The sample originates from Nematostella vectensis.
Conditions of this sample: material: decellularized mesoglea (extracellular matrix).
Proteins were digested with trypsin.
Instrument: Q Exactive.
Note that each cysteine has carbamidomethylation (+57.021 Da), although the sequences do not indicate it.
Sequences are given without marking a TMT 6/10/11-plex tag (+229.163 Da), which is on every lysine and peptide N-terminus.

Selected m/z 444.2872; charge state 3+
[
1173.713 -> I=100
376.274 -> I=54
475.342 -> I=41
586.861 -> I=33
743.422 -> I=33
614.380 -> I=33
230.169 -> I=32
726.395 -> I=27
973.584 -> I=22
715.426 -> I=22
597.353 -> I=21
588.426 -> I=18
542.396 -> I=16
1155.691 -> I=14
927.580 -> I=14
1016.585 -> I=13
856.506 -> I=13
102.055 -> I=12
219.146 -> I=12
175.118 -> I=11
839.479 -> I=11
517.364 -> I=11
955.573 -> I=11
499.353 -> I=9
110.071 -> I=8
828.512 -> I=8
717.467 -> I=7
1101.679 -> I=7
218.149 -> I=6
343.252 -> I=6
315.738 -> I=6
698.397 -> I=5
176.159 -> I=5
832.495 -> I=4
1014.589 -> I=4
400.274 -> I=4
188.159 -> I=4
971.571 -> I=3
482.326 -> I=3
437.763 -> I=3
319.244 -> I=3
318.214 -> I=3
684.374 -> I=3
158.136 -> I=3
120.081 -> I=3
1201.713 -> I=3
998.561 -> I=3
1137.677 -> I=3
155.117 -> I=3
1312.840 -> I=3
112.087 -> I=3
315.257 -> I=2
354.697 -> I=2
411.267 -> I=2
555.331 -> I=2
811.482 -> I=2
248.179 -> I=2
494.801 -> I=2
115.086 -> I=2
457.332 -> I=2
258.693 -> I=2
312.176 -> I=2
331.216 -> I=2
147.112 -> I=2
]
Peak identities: y1 +K (376.274), y2 +V (475.342), y3 +L (588.426), y4 +E (717.467), y5 +D (832.495), y6^2 +R (494.801), b1 +L (343.252), b2 +R (499.353), b3 +D (614.380), b4 +E (743.422), b5 +L (856.506), b6 +V (955.573), y2-H2O (457.332), y6-NH3 (971.571), b2-NH3 (482.326), b3-NH3 (597.353), b4-NH3 (726.395), b5-NH3 (839.479), a1 (315.257), a4 (715.426), a5 (828.512), a6 (927.580), Imm-E (102.055), Imm-R-NH3 (112.087), intact tag (230.169)
Leading candidate: LRDELVK, probability 99%
Modifications: only the fixed ones; Calculated monoisotopic mass: 1329.8386 Da; Precursor error: +0.9 ppm; Backbone bonds with an ion: 6 of 6; Measured neutral mass: 1329.840 Da